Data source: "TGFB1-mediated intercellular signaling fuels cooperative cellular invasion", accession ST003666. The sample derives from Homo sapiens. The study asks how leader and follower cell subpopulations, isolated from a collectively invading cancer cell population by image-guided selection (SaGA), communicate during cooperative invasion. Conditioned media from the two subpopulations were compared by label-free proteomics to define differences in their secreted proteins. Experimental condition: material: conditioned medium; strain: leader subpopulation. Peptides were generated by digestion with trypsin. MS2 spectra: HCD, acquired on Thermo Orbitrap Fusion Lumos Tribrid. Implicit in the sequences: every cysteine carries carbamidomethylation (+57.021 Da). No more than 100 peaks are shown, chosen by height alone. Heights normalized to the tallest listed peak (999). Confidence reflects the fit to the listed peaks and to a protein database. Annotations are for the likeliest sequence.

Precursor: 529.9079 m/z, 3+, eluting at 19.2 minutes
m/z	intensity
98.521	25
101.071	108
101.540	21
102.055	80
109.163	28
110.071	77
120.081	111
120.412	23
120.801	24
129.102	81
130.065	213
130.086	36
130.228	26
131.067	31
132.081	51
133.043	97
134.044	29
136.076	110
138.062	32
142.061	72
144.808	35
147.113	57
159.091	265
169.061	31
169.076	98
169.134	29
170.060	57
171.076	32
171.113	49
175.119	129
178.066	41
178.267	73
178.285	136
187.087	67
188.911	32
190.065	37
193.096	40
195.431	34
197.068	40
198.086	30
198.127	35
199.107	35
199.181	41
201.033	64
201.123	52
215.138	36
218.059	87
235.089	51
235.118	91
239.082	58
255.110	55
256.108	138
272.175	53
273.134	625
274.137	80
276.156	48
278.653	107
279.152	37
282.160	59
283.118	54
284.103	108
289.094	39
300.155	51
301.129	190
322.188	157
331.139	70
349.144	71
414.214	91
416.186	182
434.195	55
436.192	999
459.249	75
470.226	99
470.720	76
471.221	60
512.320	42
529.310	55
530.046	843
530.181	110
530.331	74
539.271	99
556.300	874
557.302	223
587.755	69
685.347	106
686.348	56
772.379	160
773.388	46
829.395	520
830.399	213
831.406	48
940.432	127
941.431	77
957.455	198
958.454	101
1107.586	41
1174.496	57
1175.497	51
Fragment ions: [(175.119, "y1"), (322.188, "y2"), (459.249, "y3"), (556.300, "y4"), (278.653, "y4^2+"), (685.347, "y5"), (772.379, "y6"), (829.395, "y7"), (957.455, "y8"), (1174.496, "y10"), (587.755, "y10^2+"), (301.129, "b2"), (414.214, "b3"), (539.271, "y4-NH3"), (940.432, "y8-NH3"), (470.226, "y8-H2O^2+"), (470.720, "y8-NH3^2+"), (283.118, "b2-H2O"), (284.103, "b2-NH3"), (273.134, "a2"), (171.113, "int. IG"), (190.065, "int. GC-CO"), (218.059, "int. GC"), (235.118, "int. PH"), (289.094, "int. CQ"), (101.071, "immonium Q"), (102.055, "immonium E"), (110.071, "immonium H"), (120.081, "immonium F"), (133.043, "immonium C(cam)"), (159.091, "immonium W"), (274.137, "a2 iso1"), (279.152, "y4^2+ iso1"), (471.221, "y8-NH3^2+ iso1"), (557.302, "y4 iso1"), (686.348, "y5 iso1"), (773.388, "y6 iso1"), (830.399, "y7 iso1"), (831.406, "y7 iso2"), (941.431, "y8-NH3 iso1"), (958.454, "y8 iso1"), (1175.497, "y10 iso1")]
Proposed peptide: NWIGCQGSEPHFR 99%
Mods: only the fixed ones; Elemental formula: C69H98N22O20S; Calculated mass: 1586.7048 Da; Error: -1.9 ppm; Cleavages seen: 10 of 12; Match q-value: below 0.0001; Protein: Sulfhydryl oxidase 1 (QSOX1, O00391); Protein's organism: Homo sapiens; Measured neutral mass: 1586.702 Da; Order not shown by the fragments: N1-W2, G4-C5